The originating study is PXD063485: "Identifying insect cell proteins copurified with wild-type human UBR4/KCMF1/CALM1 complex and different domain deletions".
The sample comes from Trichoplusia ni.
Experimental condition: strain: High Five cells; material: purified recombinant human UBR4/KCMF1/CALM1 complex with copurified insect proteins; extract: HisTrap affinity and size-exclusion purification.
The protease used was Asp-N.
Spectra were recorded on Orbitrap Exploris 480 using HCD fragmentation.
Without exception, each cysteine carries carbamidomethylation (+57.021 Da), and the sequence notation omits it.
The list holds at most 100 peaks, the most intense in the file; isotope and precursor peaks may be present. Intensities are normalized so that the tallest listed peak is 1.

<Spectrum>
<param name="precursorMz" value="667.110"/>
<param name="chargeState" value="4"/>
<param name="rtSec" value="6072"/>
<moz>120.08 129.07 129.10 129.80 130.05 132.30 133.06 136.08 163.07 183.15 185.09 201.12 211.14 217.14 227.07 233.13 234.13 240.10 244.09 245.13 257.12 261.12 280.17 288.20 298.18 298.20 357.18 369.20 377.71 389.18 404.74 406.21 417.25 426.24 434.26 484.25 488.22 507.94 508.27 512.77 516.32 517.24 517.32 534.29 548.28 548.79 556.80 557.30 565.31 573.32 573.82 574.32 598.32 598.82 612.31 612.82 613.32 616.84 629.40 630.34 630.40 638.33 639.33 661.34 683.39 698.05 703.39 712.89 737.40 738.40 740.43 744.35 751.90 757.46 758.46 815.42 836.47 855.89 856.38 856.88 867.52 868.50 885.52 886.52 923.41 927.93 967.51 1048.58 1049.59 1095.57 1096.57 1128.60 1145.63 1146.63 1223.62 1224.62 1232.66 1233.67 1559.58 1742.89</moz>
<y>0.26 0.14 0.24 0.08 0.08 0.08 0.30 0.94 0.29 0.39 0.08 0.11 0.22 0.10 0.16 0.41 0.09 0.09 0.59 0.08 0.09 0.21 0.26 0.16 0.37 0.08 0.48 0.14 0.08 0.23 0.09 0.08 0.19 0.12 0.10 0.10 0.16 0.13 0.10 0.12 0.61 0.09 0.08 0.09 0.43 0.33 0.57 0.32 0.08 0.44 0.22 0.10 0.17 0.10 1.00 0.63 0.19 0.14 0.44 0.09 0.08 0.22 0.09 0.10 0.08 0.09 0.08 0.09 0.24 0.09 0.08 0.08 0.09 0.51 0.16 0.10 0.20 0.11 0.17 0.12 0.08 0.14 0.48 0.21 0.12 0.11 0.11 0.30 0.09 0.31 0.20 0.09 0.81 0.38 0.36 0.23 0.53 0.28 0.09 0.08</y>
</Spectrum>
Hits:
1. DSKLGHVVMGAQPLSPYQQLVERI 0.99
Formula: C118H193N33O35S
Intensity explained: 71%
Cleavages seen: 16 of 23
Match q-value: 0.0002
Fragment annotation: y2 (288.20), y3 (417.25), y4 (516.32), y5 (629.40), y6 (757.46), y7 (885.52), y8 (1048.58), y9 (1145.63), y9++ (573.32), y10 (1232.66), y10++ (616.84), b6 (638.33), b7 (737.40), b7++ (369.20), b8 (836.47), b9 (967.51), b9++ (484.25), b10++ (512.77), b11 (1095.57), b11++ (548.28), b12 (1223.62), b12++ (612.31), y6-NH3 (740.43), y7-NH3 (868.50), y7-H2O++ (434.26), y9-NH3 (1128.60), y12-H2O++ (712.89), b4-H2O (426.24), b15-H2O++ (751.90), int(GA) (129.07), int(PL-CO) (183.15), int(SP) (185.09), int(LS) (201.12), int(PL) (211.14), int(PY-CO) (233.13), int(QQ) (257.12), int(PY) (261.12), int(PLS-H2O) (280.17), int(PLS) (298.18), int(PYQ) (389.18), int(PYQQ) (517.24), Y immonium (136.08), int(PY-CO) isotope (234.13), y4 isotope (517.32), b11++ isotope (548.79), y9++ isotope (573.82), y9++ 2nd isotope (574.32), b12++ isotope (612.82), b12++ 2nd isotope (613.32), y5 isotope (630.40), b6 isotope (639.33), b7 isotope (738.40), y6 isotope (758.46), y7 isotope (886.52), y8 isotope (1049.59), b11 isotope (1096.57), y9 isotope (1146.63), b12 isotope (1224.62), y10 isotope (1233.67)